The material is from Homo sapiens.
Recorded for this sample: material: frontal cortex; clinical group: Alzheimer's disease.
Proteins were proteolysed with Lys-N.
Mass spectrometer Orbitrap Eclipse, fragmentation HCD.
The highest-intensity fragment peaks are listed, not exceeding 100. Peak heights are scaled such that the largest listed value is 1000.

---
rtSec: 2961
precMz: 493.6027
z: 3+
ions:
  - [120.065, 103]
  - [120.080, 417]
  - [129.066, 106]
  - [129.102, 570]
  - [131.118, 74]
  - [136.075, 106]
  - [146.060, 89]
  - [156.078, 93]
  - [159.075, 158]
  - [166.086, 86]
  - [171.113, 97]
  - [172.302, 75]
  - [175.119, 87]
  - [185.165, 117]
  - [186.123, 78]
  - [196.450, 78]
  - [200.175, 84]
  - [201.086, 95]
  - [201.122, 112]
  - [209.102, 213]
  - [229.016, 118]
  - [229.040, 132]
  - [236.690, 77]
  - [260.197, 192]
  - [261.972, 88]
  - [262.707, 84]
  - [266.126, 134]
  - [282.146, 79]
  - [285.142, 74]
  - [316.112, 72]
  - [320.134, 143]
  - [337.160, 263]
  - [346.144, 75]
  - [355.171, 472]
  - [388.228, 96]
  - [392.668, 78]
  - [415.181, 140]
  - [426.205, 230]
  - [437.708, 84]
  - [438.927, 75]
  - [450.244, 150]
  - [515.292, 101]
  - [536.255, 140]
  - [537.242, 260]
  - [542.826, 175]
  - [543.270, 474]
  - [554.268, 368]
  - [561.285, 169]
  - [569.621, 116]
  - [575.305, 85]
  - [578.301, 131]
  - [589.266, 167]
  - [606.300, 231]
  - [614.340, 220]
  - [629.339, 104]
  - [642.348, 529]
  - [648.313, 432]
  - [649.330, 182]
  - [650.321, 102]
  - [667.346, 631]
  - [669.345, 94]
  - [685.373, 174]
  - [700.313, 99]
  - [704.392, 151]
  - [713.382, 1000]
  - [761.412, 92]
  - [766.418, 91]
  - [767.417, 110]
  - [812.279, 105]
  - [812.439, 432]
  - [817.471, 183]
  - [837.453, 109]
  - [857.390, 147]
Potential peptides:
1. KVDEAVAVLQAHQA (confidence 99%)
Modifications: none
Calculated monoisotopic mass: 1477.7889 Da
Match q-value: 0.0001
Precursor neutral mass: 1477.786 Da
Matched peaks:
| m/z | ion |
|---|---|
| 713.382 | b7 |
| 667.346 | y6 |
| 642.348 | b6 |
| 543.270 | b5 |
| 355.171 | y3 |
| 812.439 | b8 |
| 554.268 | y5 |
| 337.160 | y3-H2O |
| 537.242 | y5-NH3 |
| 426.205 | y4 |
| 450.244 | internal LQAH |
| 415.181 | internal VDEA |
| 837.453 | y8 |
| 650.321 | y6-NH3 |
| 201.086 | y2-NH3 |
| 766.418 | y7 |
| 200.175 | a2 |
| 316.112 | internal DEA |